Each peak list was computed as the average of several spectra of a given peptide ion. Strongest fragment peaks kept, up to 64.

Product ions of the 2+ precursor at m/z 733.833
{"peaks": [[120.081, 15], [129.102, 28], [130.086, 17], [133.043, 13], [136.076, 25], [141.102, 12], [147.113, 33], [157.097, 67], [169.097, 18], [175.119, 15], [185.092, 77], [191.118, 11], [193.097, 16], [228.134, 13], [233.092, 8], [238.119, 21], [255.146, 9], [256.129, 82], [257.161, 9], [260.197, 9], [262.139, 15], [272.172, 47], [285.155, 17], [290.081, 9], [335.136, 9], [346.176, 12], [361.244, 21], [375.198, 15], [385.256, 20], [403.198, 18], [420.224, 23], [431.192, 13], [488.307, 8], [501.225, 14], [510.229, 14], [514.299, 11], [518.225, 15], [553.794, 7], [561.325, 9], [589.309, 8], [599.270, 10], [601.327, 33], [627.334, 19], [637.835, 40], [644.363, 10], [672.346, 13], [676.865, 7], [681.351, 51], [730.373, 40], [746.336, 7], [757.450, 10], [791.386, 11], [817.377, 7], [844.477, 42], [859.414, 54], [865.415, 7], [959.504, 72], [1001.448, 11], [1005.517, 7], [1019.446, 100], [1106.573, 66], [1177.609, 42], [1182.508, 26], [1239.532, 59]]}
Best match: GGIGYC(+57.02)EESELPR
Chance of being right: 99%
Other possibilities: n/a
Formula: C61H95N17O23S; Intensity explained: 34%; Backbone bonds with an ion: 10 of 12; Order not shown by the fragments: G1-I3
Explained peaks: 133.043 C(cam) immonium, 136.076 Y immonium, 175.119 y1, 228.134 b3, 255.146 y2-NH3, 257.161 a4, 272.172 y2, 285.155 b4, 385.256 y3, 501.225 y8-H2O^2+, 510.229 y8^2+, 514.299 y4, 601.327 y5, 730.373 y6, 859.414 y7, 1019.446 y8, 1182.508 y9, 1239.532 y10

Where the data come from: The analysed material came from Escherichia coli. MS2 fragmentation method: HCD.